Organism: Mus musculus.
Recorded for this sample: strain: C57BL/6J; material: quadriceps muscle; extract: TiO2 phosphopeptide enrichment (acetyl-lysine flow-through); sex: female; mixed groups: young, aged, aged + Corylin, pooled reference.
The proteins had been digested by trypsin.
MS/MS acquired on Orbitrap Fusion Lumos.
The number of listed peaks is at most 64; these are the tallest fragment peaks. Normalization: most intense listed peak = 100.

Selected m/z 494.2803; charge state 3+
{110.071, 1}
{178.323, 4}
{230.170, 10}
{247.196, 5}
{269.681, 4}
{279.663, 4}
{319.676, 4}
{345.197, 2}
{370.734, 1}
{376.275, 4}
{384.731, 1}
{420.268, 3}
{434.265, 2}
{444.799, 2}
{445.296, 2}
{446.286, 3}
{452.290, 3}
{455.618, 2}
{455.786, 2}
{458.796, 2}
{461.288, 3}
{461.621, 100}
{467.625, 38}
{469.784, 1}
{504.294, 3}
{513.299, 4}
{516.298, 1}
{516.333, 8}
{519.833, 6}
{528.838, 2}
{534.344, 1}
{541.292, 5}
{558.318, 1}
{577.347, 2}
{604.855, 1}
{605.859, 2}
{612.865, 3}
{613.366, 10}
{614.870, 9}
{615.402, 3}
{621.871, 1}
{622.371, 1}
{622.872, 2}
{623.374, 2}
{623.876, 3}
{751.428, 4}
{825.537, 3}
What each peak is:
y(1): 376.275
b(1): 345.197
b(3): 558.318
b(3)^2: 279.663
b(5)^2: 384.731
b(6)^2: 434.265
b(7)^2: 469.784
y(2)-H3PO4: 445.296
y(3)-H3PO4: 516.333
y(4)-H3PO4: 615.402
y(6)-H3PO4: 825.537
y(8)-H3PO4^2: 519.833
b(3)-NH3: 541.292
b(4)-NH3^2: 319.676
b(5)-NH3: 751.428
b(8)-H3PO4^2: 504.294
precursor-H3PO4^3: 461.621
whole tag: 230.170
Proposed peptide: (tmt)-DGRPLVAS(ph)K(tmt)
Chance of being right: 0.99
Modified residues: a TMT 6/10/11-plex tag on the N-terminus, phosphorylation on S8 and a TMT 6/10/11-plex tag on K9
Chemical formula: C56[13C]8H112N15[15N]2O20P
Matched intensity: 59%
From protein: Titin (Ttn, A2ASS6)
Location: 4941-4949
Organism: Mus musculus
Precursor neutral mass: 1479.819 Da